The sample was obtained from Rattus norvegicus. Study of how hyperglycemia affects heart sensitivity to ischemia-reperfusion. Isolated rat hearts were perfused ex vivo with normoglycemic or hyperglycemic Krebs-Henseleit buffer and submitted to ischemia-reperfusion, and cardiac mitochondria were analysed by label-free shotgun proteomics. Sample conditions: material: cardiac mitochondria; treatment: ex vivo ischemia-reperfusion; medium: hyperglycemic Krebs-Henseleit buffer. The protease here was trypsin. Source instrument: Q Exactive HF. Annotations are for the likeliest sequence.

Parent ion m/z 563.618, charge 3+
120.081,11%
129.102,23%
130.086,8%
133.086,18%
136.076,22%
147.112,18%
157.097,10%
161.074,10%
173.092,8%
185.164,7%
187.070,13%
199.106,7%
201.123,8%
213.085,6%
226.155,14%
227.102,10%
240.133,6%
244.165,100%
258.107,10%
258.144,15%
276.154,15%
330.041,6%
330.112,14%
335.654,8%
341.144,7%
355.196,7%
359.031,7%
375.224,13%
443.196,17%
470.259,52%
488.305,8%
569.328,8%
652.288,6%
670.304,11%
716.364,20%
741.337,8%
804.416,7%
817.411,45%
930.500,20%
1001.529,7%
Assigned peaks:
147.112	y1
276.154	y2
375.224	y3
488.305	y4
716.364	y5
817.411	y6
930.500	y7
1001.529	y8
157.097	b2
130.086	y1-NH3
670.304	b7-H2O
741.337	b8-H2O
129.102	a2
258.144	a3
258.107	internal GEA
443.196	internal LTC[Nethylmaleimide]
Peptide candidates:
1) VGEATETALTC[Nethylmaleimide]LVEK	99%
Modifications: N-ethylmaleimide on C11
Chemical formula: C72H121N17O27S
Precursor neutral mass: 1687.832 Da